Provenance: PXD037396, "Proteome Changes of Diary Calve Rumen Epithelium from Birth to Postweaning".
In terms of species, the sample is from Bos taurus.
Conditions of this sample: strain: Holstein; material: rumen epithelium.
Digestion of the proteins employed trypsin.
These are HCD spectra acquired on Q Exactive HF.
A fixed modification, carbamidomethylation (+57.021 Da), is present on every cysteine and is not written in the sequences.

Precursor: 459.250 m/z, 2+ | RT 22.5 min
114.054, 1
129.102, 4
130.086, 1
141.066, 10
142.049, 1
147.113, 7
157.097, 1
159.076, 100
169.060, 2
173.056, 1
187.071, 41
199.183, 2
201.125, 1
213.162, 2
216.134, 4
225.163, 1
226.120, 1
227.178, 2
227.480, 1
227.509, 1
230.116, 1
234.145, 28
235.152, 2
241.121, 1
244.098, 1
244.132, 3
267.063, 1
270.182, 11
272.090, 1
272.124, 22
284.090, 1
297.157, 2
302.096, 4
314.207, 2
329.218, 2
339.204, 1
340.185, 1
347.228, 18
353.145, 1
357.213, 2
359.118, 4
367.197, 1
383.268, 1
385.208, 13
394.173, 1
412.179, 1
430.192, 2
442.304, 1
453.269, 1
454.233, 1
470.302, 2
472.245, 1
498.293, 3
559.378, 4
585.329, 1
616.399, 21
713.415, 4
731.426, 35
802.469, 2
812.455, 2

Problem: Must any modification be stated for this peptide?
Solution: No reportable modification.

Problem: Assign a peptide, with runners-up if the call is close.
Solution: DADGVLLSK (99%)

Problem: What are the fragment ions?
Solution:
| m/z | ion |
|---|---|
| 129.102 | y1-H2O |
| 130.086 | y1-NH3 |
| 147.113 | y1 |
| 157.097 | int. GV |
| 159.076 | a2 |
| 169.060 | b2-H2O |
| 173.056 | int. DG |
| 187.071 | b2 |
| 216.134 | y2-H2O |
| 234.145 | y2 |
| 270.182 | int. GVL |
| 272.124 | int. DGV |
| 284.090 | b3-H2O |
| 302.096 | b3 |
| 314.207 | int. LLS |
| 329.218 | y3-H2O |
| 347.228 | y3 |
| 357.213 | y7-H2O++ |
| 359.118 | b4 |
| 385.208 | int. DGVL |
| 442.304 | y4-H2O |
| 559.378 | y5 |
| 616.399 | y6 |
| 713.415 | y7-H2O |
| 731.426 | y7 |
| 802.469 | y8 |

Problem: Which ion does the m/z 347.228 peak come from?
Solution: The signal at m/z 347.228 is annotated y3: the last 3 residues (LSK), charge 1+.